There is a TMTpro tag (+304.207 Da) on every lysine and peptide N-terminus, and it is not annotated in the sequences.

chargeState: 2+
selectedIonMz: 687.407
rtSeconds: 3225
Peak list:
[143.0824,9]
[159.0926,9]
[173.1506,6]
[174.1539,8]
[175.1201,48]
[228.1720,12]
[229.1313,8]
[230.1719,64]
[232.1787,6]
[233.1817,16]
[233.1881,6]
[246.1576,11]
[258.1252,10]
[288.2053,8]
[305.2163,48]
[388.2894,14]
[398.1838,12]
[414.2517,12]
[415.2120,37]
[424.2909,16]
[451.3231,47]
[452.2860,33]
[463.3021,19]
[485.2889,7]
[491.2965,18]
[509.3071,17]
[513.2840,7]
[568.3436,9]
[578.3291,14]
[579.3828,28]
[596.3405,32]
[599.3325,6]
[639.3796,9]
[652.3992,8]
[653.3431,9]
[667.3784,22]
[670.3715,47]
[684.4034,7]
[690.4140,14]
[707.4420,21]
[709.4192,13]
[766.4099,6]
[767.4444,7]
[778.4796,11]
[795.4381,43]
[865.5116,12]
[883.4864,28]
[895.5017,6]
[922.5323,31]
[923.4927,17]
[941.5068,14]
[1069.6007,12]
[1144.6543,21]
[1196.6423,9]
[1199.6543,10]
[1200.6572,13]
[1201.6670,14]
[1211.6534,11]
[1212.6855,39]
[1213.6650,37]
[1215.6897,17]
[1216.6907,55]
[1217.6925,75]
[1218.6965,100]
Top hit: FGSAQQK (confidence 99%)
PTMs: only the fixed ones
Formula: C49[13C]14H102N12[15N]4O17
Monoisotopic mass: 1372.7960 Da
Share of listed intensity explained: 34%
Protein match: Short-chain specific acyl-CoA dehydrogenase, mitochondrial (Acads, Q07417)
Residues: 130-136
Species: Mus musculus
Fragment annotation: 305.2163: tag ion | 424.2909: a_1 | 451.3231: y_1 | 452.2860: b_1 | 491.2965: b_2-H2O | 509.3071: b_2 | 568.3436: a_3 | 578.3291: b_3-H2O | 579.3828: y_2 | 596.3405: b_3 | 639.3796: a_4 | 667.3784: b_4 | 690.4140: y_3-NH3 | 707.4420: y_3 | 767.4444: a_5 | 778.4796: y_4 | 795.4381: b_5 | 865.5116: y_5 | 895.5017: a_6 | 922.5323: y_6 | 923.4927: b_6

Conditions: The specimen is from Mus musculus. Recorded for this sample: run type: fraction series; material: hippocampus; fraction: 13. Digested with trypsin. Measured on Orbitrap Exploris 480 (HCD).